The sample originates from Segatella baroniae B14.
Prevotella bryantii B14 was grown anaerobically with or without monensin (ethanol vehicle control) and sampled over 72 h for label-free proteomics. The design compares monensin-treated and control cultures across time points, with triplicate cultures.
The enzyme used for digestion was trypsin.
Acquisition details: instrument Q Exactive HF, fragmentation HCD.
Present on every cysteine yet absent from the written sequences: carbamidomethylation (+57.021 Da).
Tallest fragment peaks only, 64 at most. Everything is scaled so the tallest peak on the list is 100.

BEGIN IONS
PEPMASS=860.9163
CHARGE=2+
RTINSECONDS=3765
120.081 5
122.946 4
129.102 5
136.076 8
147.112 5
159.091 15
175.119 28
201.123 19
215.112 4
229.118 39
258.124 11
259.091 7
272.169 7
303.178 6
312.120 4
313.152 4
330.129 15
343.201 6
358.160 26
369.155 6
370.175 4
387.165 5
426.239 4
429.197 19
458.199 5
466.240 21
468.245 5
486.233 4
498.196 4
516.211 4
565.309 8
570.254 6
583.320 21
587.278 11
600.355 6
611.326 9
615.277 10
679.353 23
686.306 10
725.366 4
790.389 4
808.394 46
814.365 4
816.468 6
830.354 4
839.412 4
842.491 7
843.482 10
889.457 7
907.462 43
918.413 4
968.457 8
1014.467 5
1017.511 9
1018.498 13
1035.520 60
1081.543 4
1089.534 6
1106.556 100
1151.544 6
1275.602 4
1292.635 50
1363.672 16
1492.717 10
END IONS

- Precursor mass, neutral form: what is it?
  Take the m/z, subtract 1.00728, multiply what remains by 2, and you get 1719.818 Da.

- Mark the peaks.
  [(175.119, "y1"), (303.178, "y2"), (466.240, "y3"), (565.309, "y4"), (679.353, "y5"), (808.394, "y6"), (907.462, "y7"), (1035.520, "y8"), (1106.556, "y9"), (1292.635, "y10"), (1363.672, "y11"), (1492.717, "y12"), (229.118, "b2"), (358.160, "b3"), (429.197, "b4"), (615.277, "b5"), (814.365, "b7"), (790.389, "y6-18"), (889.457, "y7-18"), (1017.511, "y8-18"), (1018.498, "y8-17"), (1089.534, "y9-17"), (1275.602, "y10-17"), (201.123, "a2"), (587.278, "a5"), (258.124, "AW internal"), (259.091, "EE internal"), (312.120, "EEA-18 internal"), (330.129, "EEA internal"), (369.155, "EAW-18 internal"), (387.165, "EAW internal"), (516.211, "EEAW internal"), (136.076, "Y immonium"), (159.091, "W immonium")]

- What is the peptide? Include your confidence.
  VEEAWAQVENVYQR (0.99)

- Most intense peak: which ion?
  The signal at m/z 1106.556 corresponds to y9, namely the last 9 residues (AQVENVYQR), charge 1+.

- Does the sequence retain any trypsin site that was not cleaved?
  None.

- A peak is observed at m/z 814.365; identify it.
  The annotation at m/z 814.365 is b7, which stands for the first 7 residues (VEEAWAQ), charge 1+.